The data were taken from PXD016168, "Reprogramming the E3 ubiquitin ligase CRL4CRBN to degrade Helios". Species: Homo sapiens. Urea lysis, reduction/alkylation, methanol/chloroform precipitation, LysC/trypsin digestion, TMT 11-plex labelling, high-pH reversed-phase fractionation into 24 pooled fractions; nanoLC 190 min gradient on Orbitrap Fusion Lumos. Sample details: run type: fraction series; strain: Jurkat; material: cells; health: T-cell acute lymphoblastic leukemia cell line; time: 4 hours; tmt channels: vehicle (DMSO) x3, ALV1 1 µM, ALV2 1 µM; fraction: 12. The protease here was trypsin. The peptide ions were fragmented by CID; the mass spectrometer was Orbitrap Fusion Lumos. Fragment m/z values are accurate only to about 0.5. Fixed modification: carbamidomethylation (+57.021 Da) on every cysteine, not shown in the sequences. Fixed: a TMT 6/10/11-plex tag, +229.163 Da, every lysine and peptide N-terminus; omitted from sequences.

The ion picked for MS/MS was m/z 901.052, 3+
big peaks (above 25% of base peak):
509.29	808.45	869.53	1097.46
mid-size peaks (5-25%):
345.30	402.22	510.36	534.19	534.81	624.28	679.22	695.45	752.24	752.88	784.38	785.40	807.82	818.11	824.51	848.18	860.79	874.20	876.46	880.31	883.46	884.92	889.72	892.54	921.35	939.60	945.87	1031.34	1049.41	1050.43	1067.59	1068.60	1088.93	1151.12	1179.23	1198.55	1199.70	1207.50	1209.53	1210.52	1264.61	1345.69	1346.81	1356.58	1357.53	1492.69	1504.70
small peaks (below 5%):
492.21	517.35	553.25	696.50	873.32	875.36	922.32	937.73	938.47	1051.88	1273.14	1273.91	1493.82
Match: DGPPVENEMFFCQHCDYGNR
Conf.: 99%
PTMs: only the fixed ones
Explained intensity: 40%
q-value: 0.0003
Protein: Zinc finger protein 462 (ZNF462, Q96JM2)
Species: Homo sapiens
Residues the ladder does not order: P3-V5, M9-F10, Y17-R20
Labelled peaks: 509.29 [y4], 1179.23 [y19++], 784.38 [y6], 695.45 [b5], 824.51 [b6], 818.11 [y12++ or b12-H2O++], 921.35 [y7], 1067.59 [b8], 1209.53 [y9], 679.22 [y10++], 939.60 [y14++], 1049.41 [y8], 1345.69 [b10], 1346.81 [b10 iso1], 1356.58 [y10], 510.36 [y4 iso1], 624.28 [y5], 1050.43 [y8 iso1], 785.40 [y6 iso1], 1068.60 [b8 iso1], 402.22 [b2], 345.30 [b1], 1492.69 [b11], 1493.82 [b11 iso1], 938.47 [b7], 922.32 [y7 iso1], 696.50 [b5 iso1]